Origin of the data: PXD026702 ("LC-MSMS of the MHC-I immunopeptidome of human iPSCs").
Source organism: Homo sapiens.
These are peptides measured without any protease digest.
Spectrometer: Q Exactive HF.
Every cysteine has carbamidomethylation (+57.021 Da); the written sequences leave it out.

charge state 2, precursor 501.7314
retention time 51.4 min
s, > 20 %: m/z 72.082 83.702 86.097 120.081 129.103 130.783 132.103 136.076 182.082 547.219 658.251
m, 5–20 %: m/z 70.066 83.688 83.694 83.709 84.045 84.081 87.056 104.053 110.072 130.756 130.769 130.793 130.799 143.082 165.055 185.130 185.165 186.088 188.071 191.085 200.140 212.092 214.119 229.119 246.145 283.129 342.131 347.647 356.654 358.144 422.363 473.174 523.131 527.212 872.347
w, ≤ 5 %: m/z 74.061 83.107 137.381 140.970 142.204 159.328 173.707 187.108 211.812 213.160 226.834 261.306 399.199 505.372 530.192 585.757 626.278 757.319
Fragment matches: imm(P) = 70.066, imm(V) = 72.082, imm(E-H2O) = 84.045, imm(L/I) = 86.097, imm(N) = 87.056, imm(M) = 104.053, y1 = 132.103, y2-NH3 = 229.119, y2 = 246.145, PED internal = 342.131, b3 = 358.144, GQVN internal = 399.199, b4 = 473.174, PEDGQ internal = 527.212, b5 = 530.192, PEDGQV internal = 626.278, b6 = 658.251, b7 = 757.319
Top candidate: MPEDGQVNI, probability 0.99
Mods: none; Precursor mass error: -0.5 ppm; Backbone bonds with an ion: 6 of 8; Protein: Leucine-zipper-like transcriptional regulator 1 (LZTR1, Q8N653); Location: 700-708; Residues the ladder does not order: M1-E3